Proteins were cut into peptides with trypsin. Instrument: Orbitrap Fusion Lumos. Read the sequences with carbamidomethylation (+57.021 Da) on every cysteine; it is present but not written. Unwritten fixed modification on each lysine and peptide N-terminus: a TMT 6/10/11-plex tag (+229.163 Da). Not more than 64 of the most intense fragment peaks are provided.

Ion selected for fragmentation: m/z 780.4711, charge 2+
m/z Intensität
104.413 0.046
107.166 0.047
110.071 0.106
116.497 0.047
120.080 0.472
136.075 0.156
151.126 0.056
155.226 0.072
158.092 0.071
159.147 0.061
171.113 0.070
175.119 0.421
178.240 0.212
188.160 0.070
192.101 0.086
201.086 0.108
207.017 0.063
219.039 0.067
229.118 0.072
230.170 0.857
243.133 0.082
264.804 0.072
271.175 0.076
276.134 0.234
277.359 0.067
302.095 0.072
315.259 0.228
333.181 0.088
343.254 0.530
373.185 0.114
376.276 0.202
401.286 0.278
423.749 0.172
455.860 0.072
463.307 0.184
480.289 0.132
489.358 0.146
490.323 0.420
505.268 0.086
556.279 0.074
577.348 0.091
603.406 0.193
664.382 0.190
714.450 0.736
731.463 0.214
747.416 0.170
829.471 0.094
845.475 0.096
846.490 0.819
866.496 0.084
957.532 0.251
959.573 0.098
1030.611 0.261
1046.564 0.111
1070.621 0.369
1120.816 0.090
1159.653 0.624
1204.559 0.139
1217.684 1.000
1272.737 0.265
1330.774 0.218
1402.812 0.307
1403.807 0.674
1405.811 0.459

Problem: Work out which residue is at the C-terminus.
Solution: Arginine, written R.

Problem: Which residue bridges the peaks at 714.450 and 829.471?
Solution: The gap is 115.021, which matches aspartate (D), residue mass 115.027.

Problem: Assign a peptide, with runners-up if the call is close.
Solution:
- LFLQDLAELIR	0.99

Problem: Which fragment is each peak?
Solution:
  120.080 imm. F
  158.092 y1-NH3
  175.119 y1
  201.086 int AE
  229.118 int DL
  230.170 whole tag
  243.133 int EL
  271.175 y2-NH3
  315.259 a1
  343.254 b1
  401.286 y3
  490.323 b2
  603.406 b3
  714.450 y6
  731.463 b4
  829.471 y7
  846.490 b5
  957.532 y8
  959.573 b6
  1030.611 b7
  1070.621 y9
  1159.653 b8
  1217.684 y10
  1272.737 b9

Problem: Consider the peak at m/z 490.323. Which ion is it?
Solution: m/z 490.323 is identified as b2, representing the first 2 residues (LF), charge 1+.

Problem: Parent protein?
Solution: Deacetylase sirtuin-type domain-containing protein (SIRT3, A0ABI7W4V8), residues 96 to 106.